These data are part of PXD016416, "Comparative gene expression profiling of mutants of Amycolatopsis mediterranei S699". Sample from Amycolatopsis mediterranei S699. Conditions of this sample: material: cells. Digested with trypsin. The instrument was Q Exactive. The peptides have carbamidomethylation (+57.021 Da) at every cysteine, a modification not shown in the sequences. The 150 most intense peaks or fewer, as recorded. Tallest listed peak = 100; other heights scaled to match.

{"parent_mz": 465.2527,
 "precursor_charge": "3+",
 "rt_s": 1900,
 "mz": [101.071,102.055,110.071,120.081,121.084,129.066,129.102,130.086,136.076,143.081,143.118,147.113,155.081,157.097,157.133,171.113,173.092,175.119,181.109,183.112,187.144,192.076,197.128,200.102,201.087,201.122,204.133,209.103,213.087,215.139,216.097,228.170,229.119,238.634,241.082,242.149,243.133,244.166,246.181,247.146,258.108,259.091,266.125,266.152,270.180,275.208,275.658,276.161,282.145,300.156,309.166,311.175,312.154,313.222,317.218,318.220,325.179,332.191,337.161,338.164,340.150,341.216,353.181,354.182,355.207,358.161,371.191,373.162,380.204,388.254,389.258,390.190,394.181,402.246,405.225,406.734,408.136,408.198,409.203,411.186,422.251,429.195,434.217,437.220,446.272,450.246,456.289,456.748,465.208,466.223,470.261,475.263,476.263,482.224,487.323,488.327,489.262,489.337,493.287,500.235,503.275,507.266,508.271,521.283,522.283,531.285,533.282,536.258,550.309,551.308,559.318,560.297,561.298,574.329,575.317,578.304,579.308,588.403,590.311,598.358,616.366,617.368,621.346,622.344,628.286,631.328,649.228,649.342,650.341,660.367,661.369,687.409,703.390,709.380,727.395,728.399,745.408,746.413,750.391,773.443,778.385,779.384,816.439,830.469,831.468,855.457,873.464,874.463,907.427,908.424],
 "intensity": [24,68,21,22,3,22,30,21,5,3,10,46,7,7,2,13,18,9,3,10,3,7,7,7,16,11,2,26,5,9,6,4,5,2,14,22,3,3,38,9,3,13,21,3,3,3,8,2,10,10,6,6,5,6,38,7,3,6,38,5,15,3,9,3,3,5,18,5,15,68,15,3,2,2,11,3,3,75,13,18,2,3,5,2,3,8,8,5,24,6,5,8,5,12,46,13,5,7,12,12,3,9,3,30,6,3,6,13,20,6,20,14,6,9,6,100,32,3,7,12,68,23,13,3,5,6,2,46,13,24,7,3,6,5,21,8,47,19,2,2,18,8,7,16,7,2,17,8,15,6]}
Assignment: AHGAALGAEEVAAVK
Est. probability: 99%
Modifications: none | Formula: C60H100N18O20 | Calculated mass: 1392.7361 Da | Mass error: +0.1 ppm | Explained intensity: 75% | Organism: Amycolatopsis mediterranei | Stretches of unproven order: A1-H2
Peak labels: 578.304 [b7]; 408.198 [b5]; 388.254 [y4]; 616.366 [y6]; 102.055 [immonium E]; 745.408 [y7]; 487.323 [y5]; 147.113 [y1]; 649.342 [b8]; 317.218 [y3]; 337.161 [b4]; 246.181 [y2]; 579.308 [b7 13C]; 129.102 [y1-H2O]; 521.283 [b6]; 209.103 [b2]; 101.071 [GA-CO internal]; 617.368 [y6 13C]; 129.066 [GA internal]; 242.149 [ALG internal]; 110.071 [immonium H]; 727.395 [y7-H2O]; 130.086 [y1-NH3]; 266.125 [b3]; 550.309 [a7]; 746.413 [y7 13C]; 173.092 [AE-CO internal]; 371.191 [LGAE internal]; 778.385 [b9]; 873.464 [y9]; 201.087 [AE internal]; 340.150 [EEV-H2O internal]; 380.204 [a5]; 907.427 [b10]; 389.258 [y4 13C]; 241.082 [EE-H2O internal]; 560.297 [b7-H2O]; 488.327 [y5 13C]; 259.091 [EE internal]; 409.203 [b5 13C]; 621.346 [a8]; 171.113 [LG internal]; 650.341 [b8 13C]; 493.287 [a6]; 598.358 [y6-H2O]; 201.122 [EV-CO internal]; 143.118 [LG-CO internal]; 300.156 [EVA internal]; 282.145 [EVA-H2O internal]; 779.384 [b9 13C]; 728.399 [y7-H2O 13C]; 874.463 [y9 13C]; 200.102 [GAA internal]; 816.439 [y8]; 318.220 [y3 13C]; 908.424 [b10 13C]; 551.308 [a7 13C]; 631.328 [b8-H2O]; 522.283 [b6 13C]; 561.298 [b7-H2O 13C]; 309.166 [a4]; 358.161 [EEV internal]; 229.119 [EV internal]; 338.164 [b4 13C]; 228.170 [y2-H2O]; 244.166 [y5++]; 341.216 [VAAV internal]; 143.081 [AA internal]; 390.190 [b5-H2O]; 258.108 [GAE internal]; 429.195 [AEEV internal]; 181.109 [a2]; 622.344 [a8 13C]; 503.275 [b6-H2O]; 750.391 [a9]; 855.457 [y9-H2O]